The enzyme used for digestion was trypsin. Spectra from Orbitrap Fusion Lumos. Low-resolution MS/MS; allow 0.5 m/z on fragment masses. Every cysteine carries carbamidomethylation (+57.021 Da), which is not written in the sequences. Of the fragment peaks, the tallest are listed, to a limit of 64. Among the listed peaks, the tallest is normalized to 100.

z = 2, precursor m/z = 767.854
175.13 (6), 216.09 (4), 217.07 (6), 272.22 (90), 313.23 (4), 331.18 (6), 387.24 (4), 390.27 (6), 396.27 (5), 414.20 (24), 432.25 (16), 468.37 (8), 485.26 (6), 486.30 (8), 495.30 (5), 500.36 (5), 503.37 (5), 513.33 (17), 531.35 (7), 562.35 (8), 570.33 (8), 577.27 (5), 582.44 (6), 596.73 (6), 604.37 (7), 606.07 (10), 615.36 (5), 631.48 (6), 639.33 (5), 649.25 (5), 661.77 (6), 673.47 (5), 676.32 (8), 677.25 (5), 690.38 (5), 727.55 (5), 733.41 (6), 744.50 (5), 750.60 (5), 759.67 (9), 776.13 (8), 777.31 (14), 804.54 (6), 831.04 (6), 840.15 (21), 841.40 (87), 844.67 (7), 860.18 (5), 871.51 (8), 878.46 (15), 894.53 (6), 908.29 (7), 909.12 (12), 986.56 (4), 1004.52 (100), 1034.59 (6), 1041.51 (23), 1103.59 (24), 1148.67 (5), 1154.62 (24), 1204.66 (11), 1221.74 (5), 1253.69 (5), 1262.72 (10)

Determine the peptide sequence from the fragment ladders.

The neutral mass of the precursor (m/z 767.854, 2+) is 1533.693 Da.

y ladder from the C-terminus, baseline water + proton = 19.018:
y1 175.13: +156.11 = R
y2 272.22: +97.09 = P
y3 387.24: +115.02 = D
y4 500.36: +113.12 = L/I
y5 615.36: +115.00 = D
y6 744.50: +129.14 = E
y7 841.40: +96.90 = P
y8 1004.52: +163.12 = Y
y9 1103.59: +99.07 = V
y10 1204.66: +101.07 = T
Between the last y ion and the whole peptide (MH+): 330.04 = an unread stretch

b-ion series, N-terminus onward, starting at 1.007 (a proton):
b2 217.07: +216.06 = a mass that would fit D + T, or E + S
b3 331.18: +114.11 = N
b4 432.25: +101.07 = T
b5 531.35: +99.10 = V
b 1148.67: +617.32 = an unread stretch
Remaining mass between the last b ion and MH+ - H2O: 368.02 = an unread stretch

These singly charged ions give only part of the sequence: [216.06 Da]NTVYPEDLDPR. L stands for leucine or isoleucine, which have the same mass.

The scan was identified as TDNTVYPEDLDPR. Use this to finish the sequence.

216.06: TD, 216.075 by calculation
Calculated mass 1533.695 Da; observed 1533.693 Da.

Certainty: very high
Peak labels: 175.13 is y(1); 217.07 is b(2); 272.22 is y(2); 313.23 is b(3)-H2O; 331.18 is b(3); 387.24 is y(3); 414.20 is b(4)-H2O; 432.25 is b(4); 500.36 is y(4); 503.37 is a(5); 513.33 is b(5)-H2O; 531.35 is b(5); 615.36 is y(5); 676.32 is b(6)-H2O; 744.50 is y(6); 759.67 is p-NH3++; 841.40 is y(7); 986.56 is y(8)-H2O; 1004.52 is y(8); 1103.59 is y(9); 1148.67 is b(10); 1204.66 is y(10)